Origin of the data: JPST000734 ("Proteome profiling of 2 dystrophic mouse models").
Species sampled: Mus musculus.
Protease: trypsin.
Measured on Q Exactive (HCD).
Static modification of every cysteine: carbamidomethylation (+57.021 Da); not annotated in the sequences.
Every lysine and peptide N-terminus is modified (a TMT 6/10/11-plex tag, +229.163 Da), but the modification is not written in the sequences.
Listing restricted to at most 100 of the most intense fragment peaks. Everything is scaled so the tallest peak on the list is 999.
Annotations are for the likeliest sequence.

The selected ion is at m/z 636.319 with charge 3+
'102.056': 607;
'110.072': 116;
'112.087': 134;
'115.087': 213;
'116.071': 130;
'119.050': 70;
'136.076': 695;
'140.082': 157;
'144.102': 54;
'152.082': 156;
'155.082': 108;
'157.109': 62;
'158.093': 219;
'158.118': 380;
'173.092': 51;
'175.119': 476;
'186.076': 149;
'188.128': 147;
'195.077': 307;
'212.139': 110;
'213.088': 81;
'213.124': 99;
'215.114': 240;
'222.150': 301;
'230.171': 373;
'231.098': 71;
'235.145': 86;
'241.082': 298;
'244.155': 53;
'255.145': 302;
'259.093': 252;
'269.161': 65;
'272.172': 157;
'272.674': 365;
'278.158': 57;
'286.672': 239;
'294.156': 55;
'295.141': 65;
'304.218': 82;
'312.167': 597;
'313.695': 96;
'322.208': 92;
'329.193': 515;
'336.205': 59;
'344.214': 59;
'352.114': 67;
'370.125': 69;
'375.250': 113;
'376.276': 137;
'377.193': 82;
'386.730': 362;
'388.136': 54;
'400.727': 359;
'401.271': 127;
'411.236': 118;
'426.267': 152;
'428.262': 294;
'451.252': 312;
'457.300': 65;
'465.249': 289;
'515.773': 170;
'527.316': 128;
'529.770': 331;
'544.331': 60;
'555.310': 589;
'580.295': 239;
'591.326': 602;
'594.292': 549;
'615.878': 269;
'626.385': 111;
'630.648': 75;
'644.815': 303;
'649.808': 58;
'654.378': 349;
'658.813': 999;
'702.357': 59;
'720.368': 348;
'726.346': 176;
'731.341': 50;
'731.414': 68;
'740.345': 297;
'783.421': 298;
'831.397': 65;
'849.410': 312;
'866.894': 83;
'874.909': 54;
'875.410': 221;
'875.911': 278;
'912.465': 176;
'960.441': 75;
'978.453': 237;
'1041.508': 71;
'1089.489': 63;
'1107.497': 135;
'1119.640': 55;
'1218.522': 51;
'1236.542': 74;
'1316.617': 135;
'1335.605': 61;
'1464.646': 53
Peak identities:
175.119  y1
272.172  y2
329.193  y3
428.262  y4
591.326  y5
720.368  y6
849.410  y7
978.453  y8
1107.497  y9
1236.542  y10
1335.605  y11
1464.646  y12
222.150  b2^2
286.672  b3^2
336.205  b4^2
400.727  b5^2
465.249  b6^2
529.770  b7^2
594.292  b8^2
1316.617  b9
658.813  b9^2
740.345  b10^2
157.109  y1-H2O
158.093  y1-NH3
255.145  y2-NH3
312.167  y3-NH3
411.236  y4-NH3
702.357  y6-H2O
831.397  y7-H2O
960.441  y8-H2O
1089.489  y9-H2O
1218.522  y10-H2O
426.267  b2-NH3
555.310  b3-NH3
278.158  b3-NH3^2
654.378  b4-NH3
783.421  b5-NH3
912.465  b6-NH3
1041.508  b7-NH3
649.808  b9-H2O^2
731.341  b10-H2O^2
630.648  parent-NH3^3
155.082  int GP
231.098  int EE-CO
241.082  int EE-H2O
259.093  int EE
370.125  int EEE-H2O
388.136  int EEE
102.056  imm. E
112.087  imm. R-NH3
136.076  imm. Y
230.171  intact tag
Best hit: GREVEEEEEYVGPR
ID confidence: 99%
PTMs: only the fixed ones
Molecular formula: C78[13C]4H128N21[15N]O30
Calculated mass: 1905.9271 Da
Intensity explained: 65%
Bond coverage: 12 of 13
Protein match: Bystin (Bysl, O54825)
Species: Mus musculus
Residues the ladder does not order: G1-R2